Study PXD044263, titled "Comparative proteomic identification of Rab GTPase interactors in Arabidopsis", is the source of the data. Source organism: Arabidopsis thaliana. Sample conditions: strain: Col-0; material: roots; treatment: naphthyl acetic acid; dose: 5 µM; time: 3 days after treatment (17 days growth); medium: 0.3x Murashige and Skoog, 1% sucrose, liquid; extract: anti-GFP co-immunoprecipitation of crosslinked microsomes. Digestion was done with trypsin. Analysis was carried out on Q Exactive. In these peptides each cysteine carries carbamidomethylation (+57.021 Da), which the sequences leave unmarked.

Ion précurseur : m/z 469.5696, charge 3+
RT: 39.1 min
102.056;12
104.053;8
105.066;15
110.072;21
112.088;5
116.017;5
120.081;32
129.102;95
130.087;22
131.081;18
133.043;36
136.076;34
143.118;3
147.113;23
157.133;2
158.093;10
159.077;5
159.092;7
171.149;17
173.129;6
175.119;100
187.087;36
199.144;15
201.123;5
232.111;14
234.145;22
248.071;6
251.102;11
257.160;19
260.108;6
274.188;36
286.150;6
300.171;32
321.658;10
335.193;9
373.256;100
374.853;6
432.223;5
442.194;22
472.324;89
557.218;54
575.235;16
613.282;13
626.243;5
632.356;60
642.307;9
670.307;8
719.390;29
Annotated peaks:
| m/z | ion |
|---|---|
| 175.12 | y1 |
| 274.19 | y2 |
| 373.26 | y3 |
| 472.32 | y4 |
| 632.36 | y5 |
| 719.39 | y6 |
| 575.24 | b5 |
| 158.09 | y1-NH3 |
| 257.16 | y2-NH3 |
| 442.19 | b4-H2O |
| 557.22 | b5-H2O |
| 670.31 | b6-H2O |
| 102.06 | a1 |
| 171.15 | internal VV-CO |
| 173.13 | internal IS-CO |
| 199.14 | internal VV |
| 201.12 | internal IS |
| 232.11 | internal CV-CO |
| 248.07 | internal SC |
| 260.11 | internal CV |
| 112.09 | imm. R-NH3 |
| 133.04 | imm. C(cam) |
Proposed sequence: ESKDDISCVVVR
ID confidence: 99%
Molecular formula: C57H99N17O22S
Mass error: -0.1 ppm
Intensity explained: 59%
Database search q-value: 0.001
Stretches of unproven order: E1-D5